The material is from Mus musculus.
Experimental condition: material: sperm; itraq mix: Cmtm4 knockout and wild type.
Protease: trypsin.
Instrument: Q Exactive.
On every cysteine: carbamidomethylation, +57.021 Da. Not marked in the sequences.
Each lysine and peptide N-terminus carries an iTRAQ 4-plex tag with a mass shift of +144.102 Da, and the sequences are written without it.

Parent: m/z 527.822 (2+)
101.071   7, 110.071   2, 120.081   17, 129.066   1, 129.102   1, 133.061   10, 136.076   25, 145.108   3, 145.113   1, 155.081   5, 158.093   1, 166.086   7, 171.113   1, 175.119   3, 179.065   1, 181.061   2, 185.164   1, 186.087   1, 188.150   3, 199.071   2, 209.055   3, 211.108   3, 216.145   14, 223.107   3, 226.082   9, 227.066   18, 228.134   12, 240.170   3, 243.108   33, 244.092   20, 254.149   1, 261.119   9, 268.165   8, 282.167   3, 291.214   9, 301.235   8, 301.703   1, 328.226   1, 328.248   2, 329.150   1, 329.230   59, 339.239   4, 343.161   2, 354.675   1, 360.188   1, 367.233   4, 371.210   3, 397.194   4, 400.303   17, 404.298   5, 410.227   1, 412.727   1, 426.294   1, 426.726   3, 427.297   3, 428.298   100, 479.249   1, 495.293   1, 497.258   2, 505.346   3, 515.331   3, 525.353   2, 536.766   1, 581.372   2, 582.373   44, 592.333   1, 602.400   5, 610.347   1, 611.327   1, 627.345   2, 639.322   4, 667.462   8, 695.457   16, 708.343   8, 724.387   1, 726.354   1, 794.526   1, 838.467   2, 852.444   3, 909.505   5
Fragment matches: 101.07 imm. Q, 133.06 y1, 145.11 intact tag, 155.08 internal PG, 171.11 internal GI, 188.15 a1, 216.15 b1, 228.13 internal VQ, 243.11 y2-H2O, 244.09 y2-NH3, 254.15 internal VPG, 261.12 y2, 268.17 internal PGI, 301.24 a2, 329.23 b2, 343.16 y3-NH3, 360.19 y3, 367.23 internal IVPG, 400.30 a3, 428.30 b3, 495.29 internal PGIVQ, 525.35 b4, 582.37 b5, 627.35 y6, 667.46 a6, 695.46 b6, 794.53 b7
Best hit: AIVPGIVQN
Confidence: 99%
Modified residues: only the fixed ones
Calculated monoisotopic mass: 1053.6304 Da
Bond coverage: 8 of 8
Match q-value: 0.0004
Source protein: L-lactate dehydrogenase C chain (Ldhc, P00342)
Protein positions: 119-127